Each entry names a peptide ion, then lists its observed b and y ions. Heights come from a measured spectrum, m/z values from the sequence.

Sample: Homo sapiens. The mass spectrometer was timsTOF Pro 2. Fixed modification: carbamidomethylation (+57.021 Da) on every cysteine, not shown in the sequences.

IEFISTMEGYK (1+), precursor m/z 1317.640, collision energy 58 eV
367.198 [844] y3,
390.202 [886] b3,
496.240 [506] y4,
503.286 [520] b4,
627.281 [760] y5,
691.366 [999] b6,
728.328 [676] y6,
815.360 [971] y7,
822.407 [591] b7,
951.449 [464] b8,
1008.471 [886] b9,
1075.513 [676] y9,
1171.534 [394] b10,
1204.555 [324] y10

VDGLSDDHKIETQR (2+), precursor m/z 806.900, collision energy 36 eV
272.124 [436] b3,
404.225 [400] y3,
533.268 [554] y4,
646.352 [999] y5,
702.294 [372] b7,
774.447 [209] y6,
839.353 [472] b8,
911.506 [345] y7,
967.448 [100] b9,
1080.532 [363] b10,
1141.560 [91] y9,
1228.592 [345] y10

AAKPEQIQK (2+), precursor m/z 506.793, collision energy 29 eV
271.176 [51] b3,
275.171 [54] y2,
368.229 [96] b4,
388.255 [51] y3,
497.272 [63] b5,
516.314 [107] y4,
625.330 [129] b6,
645.357 [85] y5,
738.414 [317] b7,
742.409 [999] y6,
866.473 [208] b8,
870.504 [137] y7,
941.541 [28] y8

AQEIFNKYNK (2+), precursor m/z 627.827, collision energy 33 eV
261.156 [588] y2,
329.146 [567] b3,
424.219 [305] y3,
442.230 [716] b4,
552.314 [383] y4,
589.298 [439] b5,
666.357 [999] y5,
703.341 [340] b6,
813.425 [418] y6,
831.436 [404] b7,
926.509 [879] y7,
994.499 [85] b8,
1055.552 [985] y8,
1108.542 [191] b9

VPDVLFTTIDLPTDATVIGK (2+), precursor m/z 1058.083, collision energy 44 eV
312.155 [590] b3,
317.218 [659] y3,
411.224 [522] b4,
517.334 [522] y5,
524.308 [681] b5,
671.376 [624] b6,
703.398 [942] y7,
772.424 [999] b7,
873.472 [397] b8,
901.499 [522] y9,
986.556 [488] b9,
1014.583 [250] y10,
1101.583 [431] b10,
1129.610 [681] y11,
1214.667 [500] b11,
1242.694 [238] y12,
1527.794 [114] b14

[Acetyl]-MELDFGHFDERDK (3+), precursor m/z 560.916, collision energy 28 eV
303.101 [83] b2,
473.723 [227] y7(2+),
502.233 [310] y8(2+),
547.283 [610] y4,
575.767 [424] y9(2+),
633.281 [379] y10(2+),
662.310 [158] y5,
689.823 [875] y11(2+),
710.304 [107] b11(2+),
754.344 [999] y12(2+),
809.379 [148] y6,
946.438 [131] y7,
1003.459 [313] y8,
1150.528 [34] y9,
1265.555 [96] y10

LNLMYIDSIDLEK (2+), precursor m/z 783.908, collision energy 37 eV
228.134 [414] b2,
276.155 [247] y2,
341.218 [507] b3,
389.239 [116] y3,
472.259 [298] b4,
504.266 [103] y4,
617.350 [144] y5,
635.322 [227] b5,
704.383 [353] y6,
748.406 [333] b6,
819.409 [620] y7,
863.433 [159] b7,
932.494 [507] y8,
950.465 [136] b8,
1095.557 [999] y9,
1226.597 [250] y10,
1291.660 [63] b11,
1339.681 [103] y11,
1453.724 [25] y12